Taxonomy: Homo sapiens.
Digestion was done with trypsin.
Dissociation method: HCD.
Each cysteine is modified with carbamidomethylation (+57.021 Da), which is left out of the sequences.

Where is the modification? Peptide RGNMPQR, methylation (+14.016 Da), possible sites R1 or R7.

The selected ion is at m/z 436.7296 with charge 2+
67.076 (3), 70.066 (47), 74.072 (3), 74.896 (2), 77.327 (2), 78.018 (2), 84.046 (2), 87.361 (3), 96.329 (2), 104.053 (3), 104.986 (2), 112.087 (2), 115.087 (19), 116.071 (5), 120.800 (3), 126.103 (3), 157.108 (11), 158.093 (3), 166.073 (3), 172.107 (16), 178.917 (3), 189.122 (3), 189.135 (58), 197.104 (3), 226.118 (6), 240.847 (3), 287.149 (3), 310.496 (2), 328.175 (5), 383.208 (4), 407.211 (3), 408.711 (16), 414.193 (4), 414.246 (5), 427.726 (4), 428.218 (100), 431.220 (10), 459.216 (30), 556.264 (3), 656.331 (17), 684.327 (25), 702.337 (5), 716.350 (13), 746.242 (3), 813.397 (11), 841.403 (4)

Checked against y1+ at 189.135, b4+ at 459.216 and b6+ at 684.327: R7 fits, no fit for R1. Modification site R7, peptide RGNMPQR[Methyl].

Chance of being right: 0.95
Matched peaks: 189.135 (y1+ +R[Methyl]); 414.246 (y3+ +PQ); 716.350 (y6+ +GNM); 328.175 (b3+ +RGN); 459.216 (b4+ +M); 556.264 (b5+ +P); 684.327 (b6+ +Q); 172.107 (y1-NH3+); 197.104 (b2-NH3+); 431.220 (a4+); 656.331 (a6+); 427.726 (parent-H2O++); 428.218 (parent-NH3++); 226.118 (internal-PQ); 70.066 (imm(P)); 84.046 (imm(Q-NH3)); 104.053 (imm(M)); 112.087 (imm(R-NH3))